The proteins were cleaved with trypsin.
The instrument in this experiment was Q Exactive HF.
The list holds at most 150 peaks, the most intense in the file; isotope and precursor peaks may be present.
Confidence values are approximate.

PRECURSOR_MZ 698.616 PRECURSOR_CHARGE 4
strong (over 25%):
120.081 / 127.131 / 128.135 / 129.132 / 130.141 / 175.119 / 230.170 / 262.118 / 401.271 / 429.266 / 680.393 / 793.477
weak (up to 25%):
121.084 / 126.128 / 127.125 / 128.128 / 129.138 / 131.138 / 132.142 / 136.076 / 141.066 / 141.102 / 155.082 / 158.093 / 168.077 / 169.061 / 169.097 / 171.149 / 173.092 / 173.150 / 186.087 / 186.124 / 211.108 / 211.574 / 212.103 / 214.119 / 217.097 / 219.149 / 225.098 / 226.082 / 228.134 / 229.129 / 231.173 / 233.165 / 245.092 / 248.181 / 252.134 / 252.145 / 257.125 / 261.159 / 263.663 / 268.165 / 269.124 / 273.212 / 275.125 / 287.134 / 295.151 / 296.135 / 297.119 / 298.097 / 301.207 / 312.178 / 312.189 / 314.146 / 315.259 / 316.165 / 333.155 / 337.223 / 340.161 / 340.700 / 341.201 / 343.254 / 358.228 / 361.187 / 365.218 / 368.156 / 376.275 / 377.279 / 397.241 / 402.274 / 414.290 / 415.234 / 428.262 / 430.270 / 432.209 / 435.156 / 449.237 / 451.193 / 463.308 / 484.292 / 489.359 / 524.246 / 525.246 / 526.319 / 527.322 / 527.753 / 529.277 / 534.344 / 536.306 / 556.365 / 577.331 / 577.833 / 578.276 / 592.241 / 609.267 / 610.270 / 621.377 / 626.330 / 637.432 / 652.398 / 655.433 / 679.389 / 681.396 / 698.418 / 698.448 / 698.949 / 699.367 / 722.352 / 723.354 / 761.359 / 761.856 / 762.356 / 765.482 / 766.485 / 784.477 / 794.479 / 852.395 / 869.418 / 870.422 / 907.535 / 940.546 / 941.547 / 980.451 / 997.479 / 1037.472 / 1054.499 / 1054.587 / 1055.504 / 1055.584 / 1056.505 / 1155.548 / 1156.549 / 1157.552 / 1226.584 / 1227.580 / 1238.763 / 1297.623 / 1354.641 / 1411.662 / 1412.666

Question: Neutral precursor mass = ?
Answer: M = (m/z − 1.00728) × 4 = 2790.435 Da.

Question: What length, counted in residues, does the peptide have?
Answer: Its length is 25 residues.

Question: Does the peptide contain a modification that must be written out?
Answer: Yes. To be listed: a TMT 6/10/11-plex tag on the N-terminus and carbamidomethylation on C22.

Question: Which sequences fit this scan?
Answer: [TMT6plex]-AGAPPGLFNVVQGGAATGQFLC[Carbamidomethyl]HHR
Estimated probability: 0.99

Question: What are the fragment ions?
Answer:
175.119 y1
312.178 y2
449.237 y3
609.267 y4
722.352 y5
869.418 y6
997.479 y7
1054.499 y8
527.753 y8++
1155.548 y9
578.276 y9++
1226.584 y10
1297.623 y11
1354.641 y12
1411.662 y13
301.207 b1
358.228 b2
429.266 b3
526.319 b4
680.393 b6
793.477 b7
940.546 b8
1054.587 b9
158.093 y1-NH3
295.151 y2-NH3
432.209 y3-NH3
592.241 y4-NH3
852.395 y6-NH3
980.451 y7-NH3
1037.472 y8-NH3
761.359 y14-H2O++
761.856 y14-NH3++
273.212 a1
401.271 a3
652.398 a6
765.482 a7
141.102 AP-CO internal
155.082 PG internal
169.097 AP internal
173.092 AT internal
186.087 QG internal
186.124 NV-CO internal
214.119 NV internal
228.134 VQ internal
233.165 LF-CO internal
252.134 PPG internal
257.125 GGAA internal
261.159 LF internal
262.118 FN internal
268.165 PGL internal
269.124 TGQ-H2O internal
275.125 HH internal
287.134 TGQ internal
298.097 C[Carbamidomethyl]H internal
314.146 QGGA internal
333.155 GQF internal
361.187 FNV internal
365.218 PPGL internal
415.234 PGLF internal
435.156 C[Carbamidomethyl]HH internal
529.277 PGLFN internal
626.330 PPGLFN internal
120.081 F immonium
230.170 tag ion
126.128 reporter
127.125 reporter
127.131 reporter
128.128 reporter
128.135 reporter
129.132 reporter
129.138 reporter
130.141 reporter
131.138 reporter
121.084 F immonium isotope
132.142 reporter isotope
231.173 tag ion isotope
402.274 a3 isotope
430.270 b3 isotope
527.322 b4 isotope
610.270 y4 isotope
681.396 b6 isotope
723.354 y5 isotope
762.356 y14-NH3++ isotope
766.485 a7 isotope
794.479 b7 isotope
870.422 y6 isotope
941.547 b8 isotope
1055.504 y8 isotope
1055.584 b9 isotope
1056.505 y8 2nd isotope
1156.549 y9 isotope
1157.552 y9 2nd isotope
1227.580 y10 isotope
1412.666 y13 isotope

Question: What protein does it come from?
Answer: 4-trimethylaminobutyraldehyde dehydrogenase (Aldh9a1, Q9JLJ2), residues 199 to 223.

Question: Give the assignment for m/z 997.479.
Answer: Assignment for m/z 997.479: y7, i.e. the last 7 residues (QFLCHHR), charge 1+.

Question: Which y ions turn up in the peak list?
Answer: y1, y2, y3, y4, y5, y6, y7, y8, y9, y10, y11, y12 and y13.

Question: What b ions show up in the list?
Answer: b1, b2, b3, b4, b6, b7, b8 and b9.